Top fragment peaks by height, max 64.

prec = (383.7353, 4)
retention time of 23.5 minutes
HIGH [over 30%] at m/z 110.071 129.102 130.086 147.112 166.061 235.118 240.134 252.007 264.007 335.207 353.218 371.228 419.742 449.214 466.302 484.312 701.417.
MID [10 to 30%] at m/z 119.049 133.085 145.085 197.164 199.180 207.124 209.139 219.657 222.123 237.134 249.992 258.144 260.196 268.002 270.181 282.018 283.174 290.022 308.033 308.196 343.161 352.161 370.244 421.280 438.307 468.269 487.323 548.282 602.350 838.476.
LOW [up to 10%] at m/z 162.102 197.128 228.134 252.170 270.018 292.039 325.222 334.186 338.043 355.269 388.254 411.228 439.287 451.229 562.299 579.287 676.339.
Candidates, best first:
1. EKLILPHVDVQLK 99%
Elemental formula: C71H122N18O19 | Calculated mass: 1530.9134 Da | Explained intensity: 67% | Bonds covered: 11 of 12 | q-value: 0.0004 | Source protein: Isocitrate dehydrogenase [NADP], mitochondrial (Idh2, P54071) | Protein's organism: Mus musculus
Fragment matches:
int. PH	235.118
y1-H2O	129.102
b3	371.228
b3-H2O	353.218
b2-H2O	240.134
imm(H)	110.071
y1	147.112
y7++	419.742
y6	701.417
int. PHVD	449.214
b4-H2O	466.302
y1-NH3	130.086
b4	484.312
b2	258.144
y8++	468.269
y2	260.196
y5	602.350
y3-H2O	370.244
int. PH-CO	207.124
int. HVD	352.161
y4	487.323
int. HV	237.134
int. HV-CO	209.139
int. PHVDV	548.282
y7	838.476
int. DVQ	343.161
int. PHVDVQ	676.339
int. PHV	334.186
int. HVDV	451.229
int. KLI	355.269
y7-NH3++	411.228
int. VQ	228.134
y3	388.254

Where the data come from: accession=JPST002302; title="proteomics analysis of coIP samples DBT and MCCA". Taxon: Mus musculus. Recorded for this sample: genotype: wild type; treatment: IgG control pull-down. The protease used was trypsin. Instrument used: Q Exactive. Fragmentation used: HCD.